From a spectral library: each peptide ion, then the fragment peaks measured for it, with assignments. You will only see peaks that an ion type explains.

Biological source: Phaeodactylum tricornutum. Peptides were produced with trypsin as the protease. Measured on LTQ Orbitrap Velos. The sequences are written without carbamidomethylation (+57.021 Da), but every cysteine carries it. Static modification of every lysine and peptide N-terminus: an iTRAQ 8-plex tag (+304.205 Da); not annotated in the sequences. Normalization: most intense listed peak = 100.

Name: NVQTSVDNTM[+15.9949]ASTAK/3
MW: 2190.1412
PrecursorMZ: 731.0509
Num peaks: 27
191.084 11 M[+15.9949]A-CO internal
219.080 11 M[+15.9949]A internal
231.080 8 TM[+15.9949]-H2O internal
249.090 14 TM[+15.9949] internal
305.210 19 intact tag
313.114 12 DNT-H2O internal
331.125 10 DNT internal
419.252 46 b1
451.315 81 y1
490.326 9 a2
518.321 50 b2
522.352 75 y2
646.380 61 b3
709.718 11 prec-CH4SO³⁺
710.433 100 y4
747.427 28 b4
781.469 87 y5
816.447 25 b5-H2O
834.459 38 b5
864.504 15 y6-CH4SO
915.518 16 b6-H2O
928.502 20 y6
933.530 48 b6
1048.553 56 b7
1162.598 40 b8
1245.635 12 b9-H2O
1263.637 12 b9
Reliability: 99%

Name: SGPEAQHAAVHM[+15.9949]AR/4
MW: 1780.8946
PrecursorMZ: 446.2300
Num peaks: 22
110.071 18 H immonium
305.209 26 intact tag
369.855 17 y10³⁺
386.199 19 y7²⁺
392.242 23 b1
430.230 99 prec-CH4SO⁴⁺
430.481 19 prec-CH4SO⁴⁺ iso1
441.727 43 prec-H2O⁴⁺
449.261 100 b2
454.729 52 y8²⁺
464.225 51 y13³⁺
510.246 29 y9-NH3²⁺
522.276 24 y10-CH4SO²⁺
530.252 21 y4
554.276 54 y10²⁺
577.296 24 b9²⁺
609.790 25 y11-H2O²⁺
618.798 50 y11²⁺
626.828 20 b10²⁺
667.325 32 y12²⁺
675.358 36 b4
695.838 24 y13²⁺
Reliability: 99%

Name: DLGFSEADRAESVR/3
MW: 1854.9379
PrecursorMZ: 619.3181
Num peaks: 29
102.055 9 E immonium
112.087 8 R-NH3 immonium
175.119 74 y1
359.204 54 y6²⁺
361.219 23 y3
420.237 71 b1
452.236 38 y8²⁺
490.259 8 y4
533.320 21 b2
561.300 20 y5
590.342 41 b3
613.316 27 prec-H2O³⁺
662.315 27 y12²⁺
700.371 7 y6-NH3
717.399 7 y6
718.859 100 y13²⁺
737.412 16 b4
748.369 21 b11²⁺
782.882 6 b12-H2O²⁺
783.388 6 b12-H2O²⁺ iso1
791.884 29 b12²⁺
815.398 15 y7-NH3
824.442 10 b5
841.417 10 b13²⁺
886.439 17 y8-NH3
953.483 11 b6
1015.481 11 y9-NH3
1102.512 14 y10-NH3
1139.551 13 b8
Reliability: 99%

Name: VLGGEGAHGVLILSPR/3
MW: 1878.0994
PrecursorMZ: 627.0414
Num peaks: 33
110.071 91 H immonium
175.119 12 y1
195.087 8 HG internal
255.146 18 y2-NH3
272.172 8 y2
305.210 16 intact tag
342.177 6 y3-NH3
359.204 12 y3
376.285 6 a1
404.279 40 b1
472.289 23 y4
496.306 44 y9²⁺
504.282 8 b8-H2O²⁺
513.287 34 b8²⁺
517.361 17 b2
541.798 68 b9²⁺
560.332 7 y11²⁺
585.371 32 y5
591.334 34 b10²⁺
621.034 11 prec-H2O³⁺
631.406 9 b4
647.872 22 b11²⁺
681.877 13 y14²⁺
698.456 57 y6
704.414 5 b12²⁺
738.421 13 y15²⁺
760.447 11 b5
797.526 26 y7
817.470 35 b6
854.546 100 y8
860.511 19 a7
888.506 59 b7
991.604 17 y9
Reliability: 99%